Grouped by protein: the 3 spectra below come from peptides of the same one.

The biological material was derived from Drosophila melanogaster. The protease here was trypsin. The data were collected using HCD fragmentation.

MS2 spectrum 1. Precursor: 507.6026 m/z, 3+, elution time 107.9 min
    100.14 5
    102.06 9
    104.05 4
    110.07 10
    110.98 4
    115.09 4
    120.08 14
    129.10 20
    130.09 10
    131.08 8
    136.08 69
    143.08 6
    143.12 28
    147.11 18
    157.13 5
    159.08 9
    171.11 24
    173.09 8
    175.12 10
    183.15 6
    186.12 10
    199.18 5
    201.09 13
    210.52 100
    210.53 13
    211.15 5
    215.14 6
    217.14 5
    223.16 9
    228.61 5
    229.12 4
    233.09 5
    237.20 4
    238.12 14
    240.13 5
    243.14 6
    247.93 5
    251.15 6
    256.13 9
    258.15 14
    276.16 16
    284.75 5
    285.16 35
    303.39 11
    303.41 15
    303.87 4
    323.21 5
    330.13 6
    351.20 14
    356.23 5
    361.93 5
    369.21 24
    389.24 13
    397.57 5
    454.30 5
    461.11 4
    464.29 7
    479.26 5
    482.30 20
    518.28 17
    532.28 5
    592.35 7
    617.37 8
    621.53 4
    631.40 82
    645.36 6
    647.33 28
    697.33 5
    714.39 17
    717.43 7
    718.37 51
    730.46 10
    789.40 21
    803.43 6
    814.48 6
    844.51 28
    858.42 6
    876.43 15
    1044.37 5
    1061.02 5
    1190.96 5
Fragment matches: 136.08 -> imm. Y, 718.37 -> y6, 647.33 -> y5, 369.21 -> b4, 789.40 -> y7, 129.10 -> y1-H2O, 482.30 -> b5, 147.11 -> y1, 518.28 -> y4, 714.39 -> b7-H2O, 276.16 -> y2, 876.43 -> y8, 351.20 -> b4-H2O, 258.15 -> y2-H2O, 238.12 -> PGT-H2O internal, 389.24 -> y3, 130.09 -> y1-NH3, 256.13 -> PGT internal, 102.06 -> imm. E, 617.37 -> a6, 464.29 -> b5-H2O, 183.15 -> a2, 858.42 -> y8-H2O, 330.13 -> AEE internal, 645.36 -> b6, 803.43 -> b8, 454.30 -> a5, 532.28 -> PGTIY internal, 211.15 -> b2
Match: LPGTIYSAAEEIEK, probability 0.99

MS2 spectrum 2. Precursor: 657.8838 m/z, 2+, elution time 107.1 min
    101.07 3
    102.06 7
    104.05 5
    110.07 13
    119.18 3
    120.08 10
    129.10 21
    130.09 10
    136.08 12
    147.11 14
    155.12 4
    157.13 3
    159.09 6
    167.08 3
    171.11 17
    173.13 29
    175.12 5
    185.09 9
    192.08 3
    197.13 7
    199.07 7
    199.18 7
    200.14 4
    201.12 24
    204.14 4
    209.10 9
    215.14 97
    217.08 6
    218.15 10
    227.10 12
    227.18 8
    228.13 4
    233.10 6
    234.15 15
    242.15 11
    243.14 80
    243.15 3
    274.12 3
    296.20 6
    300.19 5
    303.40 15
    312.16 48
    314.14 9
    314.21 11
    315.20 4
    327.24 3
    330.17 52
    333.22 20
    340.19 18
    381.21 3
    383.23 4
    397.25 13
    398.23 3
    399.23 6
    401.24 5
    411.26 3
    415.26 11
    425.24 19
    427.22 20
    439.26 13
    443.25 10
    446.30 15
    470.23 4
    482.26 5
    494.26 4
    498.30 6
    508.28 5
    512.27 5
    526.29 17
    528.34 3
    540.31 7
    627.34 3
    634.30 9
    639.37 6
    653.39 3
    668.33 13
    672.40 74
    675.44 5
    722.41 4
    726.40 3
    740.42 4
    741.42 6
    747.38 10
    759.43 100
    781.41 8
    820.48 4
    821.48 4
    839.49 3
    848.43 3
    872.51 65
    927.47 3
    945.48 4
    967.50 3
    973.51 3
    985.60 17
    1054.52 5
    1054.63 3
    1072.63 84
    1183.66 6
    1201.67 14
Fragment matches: 759.43 -> y7, 215.14 -> a2, 1072.63 -> y10, 243.14 -> b2, 672.40 -> y6, 872.51 -> y8, 330.17 -> b3, 312.16 -> b3-H2O, 173.13 -> SL-CO internal, 201.12 -> SL internal, 129.10 -> y1-H2O, 427.22 -> LSPE internal, 333.22 -> y3, 425.24 -> b4-H2O, 340.19 -> PEI internal, 526.29 -> PEIVS internal, 985.60 -> y9, 234.15 -> y2, 446.30 -> y4, 147.11 -> y1, 1201.67 -> y11, 439.26 -> PEIV internal, 227.10 -> PE internal, 314.21 -> SLL internal, 415.26 -> a4, 443.25 -> b4, 130.09 -> y1-NH3, 314.14 -> SPE internal, 185.09 -> SP internal, 227.18 -> LL internal, 102.06 -> imm. E, 199.18 -> LL-CO internal, 199.07 -> ES-H2O internal, 741.42 -> y7-H2O, 217.08 -> ES internal, 296.20 -> SLL-H2O internal, 1183.66 -> y11-H2O, 401.24 -> SLLS internal, 300.19 -> IVS internal, 315.20 -> y3-H2O, 740.42 -> b7, 722.41 -> b7-H2O, 167.08 -> SP-H2O internal, 1054.63 -> y10-H2O, 411.26 -> LLSP internal
Match: IESLLSPEIVSK, probability 0.99

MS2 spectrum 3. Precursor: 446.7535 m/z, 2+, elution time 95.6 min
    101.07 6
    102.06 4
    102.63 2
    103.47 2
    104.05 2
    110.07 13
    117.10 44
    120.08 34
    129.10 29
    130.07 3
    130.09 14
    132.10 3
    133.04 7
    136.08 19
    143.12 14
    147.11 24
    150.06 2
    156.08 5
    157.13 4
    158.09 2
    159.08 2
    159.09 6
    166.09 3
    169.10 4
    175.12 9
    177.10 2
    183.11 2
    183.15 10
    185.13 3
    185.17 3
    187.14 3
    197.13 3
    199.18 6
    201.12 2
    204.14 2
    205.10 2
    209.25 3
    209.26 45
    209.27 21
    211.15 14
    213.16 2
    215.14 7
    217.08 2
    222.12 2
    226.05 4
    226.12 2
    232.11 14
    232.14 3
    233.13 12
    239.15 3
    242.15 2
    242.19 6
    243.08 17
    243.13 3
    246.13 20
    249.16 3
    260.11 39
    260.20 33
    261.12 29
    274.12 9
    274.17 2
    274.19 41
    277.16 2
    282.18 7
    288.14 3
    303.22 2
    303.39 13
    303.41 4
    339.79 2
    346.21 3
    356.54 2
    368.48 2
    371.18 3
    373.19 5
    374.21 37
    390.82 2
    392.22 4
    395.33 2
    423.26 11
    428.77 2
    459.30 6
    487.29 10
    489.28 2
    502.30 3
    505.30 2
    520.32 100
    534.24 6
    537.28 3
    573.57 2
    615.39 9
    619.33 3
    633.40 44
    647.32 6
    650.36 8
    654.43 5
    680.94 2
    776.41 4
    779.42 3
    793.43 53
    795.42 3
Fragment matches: 520.32 -> y4, 793.43 -> y6, 633.40 -> y5, 260.11 -> b2, 374.21 -> LPY internal, 260.20 -> y2, 129.10 -> y1-H2O, 147.11 -> y1, 136.08 -> imm. Y, 130.09 -> y1-NH3, 232.11 -> a2, 423.26 -> y3, 487.29 -> LPYL internal, 133.04 -> imm. C(cam), 242.19 -> y2-H2O, 534.24 -> C[+57.0215]LPY internal, 373.19 -> b3, 776.41 -> y6-NH3, 371.18 -> C[+57.0215]LP internal, 502.30 -> y4-H2O
Match: VC[+57.0215]LPYLK, probability 0.99

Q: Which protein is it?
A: Hydroxysteroid dehydrogenase-like protein 2 (Hsdl2, Q9VB10).

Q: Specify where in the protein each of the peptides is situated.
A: LPGTIYSAAEEIEK (49-62), VCLPYLK (134-140), IESLLSPEIVSK (311-322).

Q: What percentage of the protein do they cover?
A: 33 of 412 residues (8%).